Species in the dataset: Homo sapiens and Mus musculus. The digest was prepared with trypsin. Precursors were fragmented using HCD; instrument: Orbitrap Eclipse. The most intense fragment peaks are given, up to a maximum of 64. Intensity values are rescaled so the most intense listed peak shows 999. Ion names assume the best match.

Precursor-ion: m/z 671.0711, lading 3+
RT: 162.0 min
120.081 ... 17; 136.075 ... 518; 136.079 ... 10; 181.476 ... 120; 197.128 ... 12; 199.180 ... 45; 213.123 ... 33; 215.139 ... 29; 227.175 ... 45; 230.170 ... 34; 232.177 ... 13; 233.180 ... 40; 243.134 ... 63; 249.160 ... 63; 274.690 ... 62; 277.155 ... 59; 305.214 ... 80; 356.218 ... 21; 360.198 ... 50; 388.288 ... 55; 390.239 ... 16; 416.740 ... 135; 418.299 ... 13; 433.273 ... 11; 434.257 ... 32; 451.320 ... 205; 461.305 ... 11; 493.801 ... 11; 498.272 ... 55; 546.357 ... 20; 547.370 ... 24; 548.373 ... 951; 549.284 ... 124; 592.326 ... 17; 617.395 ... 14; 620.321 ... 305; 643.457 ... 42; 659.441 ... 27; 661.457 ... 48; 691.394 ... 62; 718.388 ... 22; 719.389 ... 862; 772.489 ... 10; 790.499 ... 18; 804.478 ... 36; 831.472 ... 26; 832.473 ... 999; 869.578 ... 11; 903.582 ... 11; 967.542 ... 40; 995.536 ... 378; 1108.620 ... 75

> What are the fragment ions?
451.320 y1+, 548.373 y2+, 274.690 y2++, 661.457 y3+, 790.499 y4+, 903.582 y5+, 434.257 b1+, 549.284 b2+, 620.321 b3+, 719.389 b4+, 832.473 b5+, 995.536 b6+, 1108.620 b7+, 772.489 y4-H2O+, 592.326 a3+, 691.394 a4+, 804.478 a5+, 967.542 a6+, 199.180 int(LL-CO), 215.139 int(LE-CO), 227.175 int(LL), 243.134 int(LE), 249.160 int(LY-CO), 277.155 int(LY), 356.218 int(LLE), 390.239 int(LYL), 136.075 Y immonium, 305.214 whole tag

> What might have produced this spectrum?
[+304.2071]-EDAVLYLLEIPK[+304.2071] (prob. 99%)